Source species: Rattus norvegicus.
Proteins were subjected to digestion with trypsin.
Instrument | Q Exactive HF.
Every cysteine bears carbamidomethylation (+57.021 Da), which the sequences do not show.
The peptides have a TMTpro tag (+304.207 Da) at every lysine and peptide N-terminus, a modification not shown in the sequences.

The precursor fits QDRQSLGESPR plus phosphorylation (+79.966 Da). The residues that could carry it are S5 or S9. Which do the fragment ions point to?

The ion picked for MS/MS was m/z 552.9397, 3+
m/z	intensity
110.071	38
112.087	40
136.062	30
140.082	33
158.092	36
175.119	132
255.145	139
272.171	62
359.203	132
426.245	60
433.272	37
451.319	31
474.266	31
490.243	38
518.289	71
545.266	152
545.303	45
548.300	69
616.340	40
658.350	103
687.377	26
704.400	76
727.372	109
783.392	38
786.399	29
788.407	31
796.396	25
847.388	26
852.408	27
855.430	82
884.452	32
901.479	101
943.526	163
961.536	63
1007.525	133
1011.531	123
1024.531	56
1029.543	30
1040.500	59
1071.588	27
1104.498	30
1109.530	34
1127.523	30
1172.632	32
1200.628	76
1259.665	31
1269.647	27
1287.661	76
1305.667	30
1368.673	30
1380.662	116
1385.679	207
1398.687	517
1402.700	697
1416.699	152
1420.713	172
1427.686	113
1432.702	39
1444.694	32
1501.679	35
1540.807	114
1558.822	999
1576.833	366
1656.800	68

Result: site S5, QDRQS(+79.97)LGESPR. The evidence from y3+ at 359.203, y5+ at 545.266 and y6+ at 658.350 fits S5 and not S9.

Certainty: 99%
Assigned peaks: 112.087 [immonium R-NH3], 158.092 [y1-NH3+], 175.119 [y1+], 255.145 [y2-NH3+], 272.171 [y2+], 359.203 [y3+], 433.272 [b1+], 545.266 [y5+], 548.300 [b2+], 658.350 [y6+], 687.377 [b3-NH3+], 704.400 [b3+], 727.372 [y7-H3PO4+], 855.430 [y8-H3PO4+], 901.479 [b5-H3PO4+], 1011.531 [y9-H3PO4+], 1071.588 [b7-H3PO4+], 1200.628 [b8-H3PO4+], 1287.661 [b9-H3PO4+], 1656.800 [precursor+]